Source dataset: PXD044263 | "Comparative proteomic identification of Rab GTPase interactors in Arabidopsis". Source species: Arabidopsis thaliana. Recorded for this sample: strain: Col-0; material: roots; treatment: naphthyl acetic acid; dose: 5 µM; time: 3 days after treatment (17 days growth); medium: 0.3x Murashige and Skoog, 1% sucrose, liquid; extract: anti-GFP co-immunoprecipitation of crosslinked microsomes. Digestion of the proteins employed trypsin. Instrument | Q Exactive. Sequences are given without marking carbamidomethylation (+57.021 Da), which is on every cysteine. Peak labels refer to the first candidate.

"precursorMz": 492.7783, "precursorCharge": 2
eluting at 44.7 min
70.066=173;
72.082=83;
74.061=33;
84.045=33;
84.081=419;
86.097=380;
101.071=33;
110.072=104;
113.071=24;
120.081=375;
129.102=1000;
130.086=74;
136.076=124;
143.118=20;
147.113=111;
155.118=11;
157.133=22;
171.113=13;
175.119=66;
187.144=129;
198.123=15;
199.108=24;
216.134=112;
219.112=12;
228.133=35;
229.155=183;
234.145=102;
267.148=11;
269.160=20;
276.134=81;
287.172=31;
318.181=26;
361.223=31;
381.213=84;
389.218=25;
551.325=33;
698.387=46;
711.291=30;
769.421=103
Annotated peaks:
147.113 y(1)
234.145 y(2)
381.213 y(3)
698.387 y(6)
769.421 y(7)
216.134 b(2)
287.172 b(3)
129.102 y(1)-H2O
130.086 y(1)-NH3
198.123 b(2)-H2O
199.108 b(2)-NH3
269.160 b(3)-H2O
276.134 int. AFG
318.181 int. FGL
389.218 int. AFGL
84.081 K-NH3 immonium
86.097 L/I immonium
120.081 F immonium
Leading candidate: SKAFGLFSK - 99%
Chemical formula: C47H73N11O12; Monoisotopic mass: 983.5440 Da; Matched intensity: 72%; Stretches of unproven order: S1-K2, F4-L6